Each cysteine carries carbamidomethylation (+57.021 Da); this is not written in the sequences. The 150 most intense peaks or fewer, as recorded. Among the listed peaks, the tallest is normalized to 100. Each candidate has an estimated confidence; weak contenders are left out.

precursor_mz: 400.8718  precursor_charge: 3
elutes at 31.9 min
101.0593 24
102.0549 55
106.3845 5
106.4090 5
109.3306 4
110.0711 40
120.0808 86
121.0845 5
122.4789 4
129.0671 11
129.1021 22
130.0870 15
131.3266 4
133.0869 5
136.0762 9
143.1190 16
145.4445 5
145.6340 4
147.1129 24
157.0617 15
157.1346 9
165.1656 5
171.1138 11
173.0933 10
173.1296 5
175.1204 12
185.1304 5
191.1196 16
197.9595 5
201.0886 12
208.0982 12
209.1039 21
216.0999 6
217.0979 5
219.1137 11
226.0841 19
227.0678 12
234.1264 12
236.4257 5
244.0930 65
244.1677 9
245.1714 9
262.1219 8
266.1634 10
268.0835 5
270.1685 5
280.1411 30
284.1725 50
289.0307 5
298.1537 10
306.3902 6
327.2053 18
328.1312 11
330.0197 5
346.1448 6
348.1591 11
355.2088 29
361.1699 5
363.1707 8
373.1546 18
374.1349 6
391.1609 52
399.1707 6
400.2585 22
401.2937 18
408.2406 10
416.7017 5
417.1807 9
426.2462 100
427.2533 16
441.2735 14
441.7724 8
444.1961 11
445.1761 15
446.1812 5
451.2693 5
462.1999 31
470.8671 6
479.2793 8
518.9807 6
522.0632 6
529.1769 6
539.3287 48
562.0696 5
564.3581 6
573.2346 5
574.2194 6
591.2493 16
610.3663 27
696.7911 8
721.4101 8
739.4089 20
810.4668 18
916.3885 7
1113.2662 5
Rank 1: [Acetyl]-SNFAEALAAHK (confidence 99%)
Modifications: acetylation on the N-terminus; From protein: Protein disulfide-isomerase (P4HB, P07237); Protein positions: 32-42; Taxon: Homo sapiens; Residues whose order the peaks leave open: S1-N2
Fragment annotation: 102.0549 = a1; 110.0711 = imm(H); 120.0808 = imm(F); 121.0845 = imm(F) M+1; 129.1021 = y1-H2O; 130.0870 = y1-NH3; 147.1129 = y1; 157.1346 = AL-CO internal; 173.0933 = AE-CO internal; 185.1304 = AL internal; 191.1196 = FA-CO internal; 201.0886 = AE internal; 209.1039 = AH internal; 216.0999 = a2; 219.1137 = FA internal; 226.0841 = b2-H2O; 227.0678 = b2-NH3; 244.0930 = b2; 266.1634 = y2-H2O; 270.1685 = y5²⁺; 280.1411 = AAH internal; 284.1725 = y2; 327.2053 = ALAA internal; 355.2088 = y3; 363.1707 = a3; 373.1546 = b3-H2O; 374.1349 = b3-NH3; 391.1609 = b3; 426.2462 = y4; 427.2533 = y4 M+1; 445.1761 = b4-NH3; 446.1812 = b4-NH3 M+1; 462.1999 = b4; 539.3287 = y5; 573.2346 = b5-H2O; 574.2194 = b5-NH3; 610.3663 = y6; 739.4089 = y7

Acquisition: Organism(s): Homo sapiens. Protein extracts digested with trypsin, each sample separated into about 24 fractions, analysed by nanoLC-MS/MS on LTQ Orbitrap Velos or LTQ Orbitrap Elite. Protease used: trypsin. MS/MS fragmentation: HCD.